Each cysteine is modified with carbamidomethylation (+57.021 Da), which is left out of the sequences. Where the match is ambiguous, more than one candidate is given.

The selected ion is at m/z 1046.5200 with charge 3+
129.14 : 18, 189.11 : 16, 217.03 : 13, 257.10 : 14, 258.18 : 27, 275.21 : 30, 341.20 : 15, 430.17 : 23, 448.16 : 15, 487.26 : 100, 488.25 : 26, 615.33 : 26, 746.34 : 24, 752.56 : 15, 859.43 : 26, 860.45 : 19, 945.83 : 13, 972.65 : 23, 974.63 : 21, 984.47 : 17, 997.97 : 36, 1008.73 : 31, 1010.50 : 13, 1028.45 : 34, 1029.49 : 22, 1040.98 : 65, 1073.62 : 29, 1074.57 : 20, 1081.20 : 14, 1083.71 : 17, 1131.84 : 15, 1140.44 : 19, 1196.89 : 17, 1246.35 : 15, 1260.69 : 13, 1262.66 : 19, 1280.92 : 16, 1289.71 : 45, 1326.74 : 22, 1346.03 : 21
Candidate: DTSGSISNTDRQKNLCTWTILMKPDQK
Conf.: 0.90
Molecular formula: C131H217N39O46S2
Calculated monoisotopic mass: 3136.5281 Da
Share of listed intensity explained: 64%
Neutral mass: 3136.538 Da
Order taken from the database: D1-T2, G4-S5, I6-Q12, K13-W18, P24-D25
Fragment matches:
129.14 : 18 y1-H2O+, 189.11 : 16 a2+, 217.03 : 13 b2+, 257.10 : 14 y2-H2O+, 258.18 : 27 y2-NH3+, 275.21 : 30 y2+, 341.20 : 15 ?, 430.17 : 23 b5-H2O+ or y7++, 448.16 : 15 b5+, 487.26 : 100 y4+, 488.25 : 26 y4+ 13C, 615.33 : 26 y5+, 746.34 : 24 y6+, 752.56 : 15 ?, 859.43 : 26 y7+, 860.45 : 19 y7+ 13C, 945.83 : 13 y24+++, 972.65 : 23 y8+, 974.63 : 21 y25+++, 984.47 : 17 ?, 997.97 : 36 b26+++, 1008.73 : 31 ?, 1010.50 : 13 ?, 1028.45 : 34 ?, 1029.49 : 22 ?, 1040.98 : 65 ?, 1073.62 : 29 y9+, 1074.57 : 20 y9+ 13C, 1081.20 : 14 ?, 1083.71 : 17 b19++, 1131.84 : 15 ?, 1140.44 : 19 b20++, 1196.89 : 17 b21++, 1246.35 : 15 ?, 1260.69 : 13 ?, 1262.66 : 19 b12+, 1280.92 : 16 ?, 1289.71 : 45 ?, 1326.74 : 22 ?, 1346.03 : 21 y22++

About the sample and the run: The sample under study is from Sus scrofa domesticus. The sample: strain: Duroc; material: seminal plasma extracellular vesicles; method: nano-LC C18, Orbitrap Fusion Lumos, positive mode, data-dependent acquisition. The peptides result from digestion with trypsin. Acquired with HCD fragmentation. Low-resolution MS/MS; allow 0.5 m/z on fragment masses.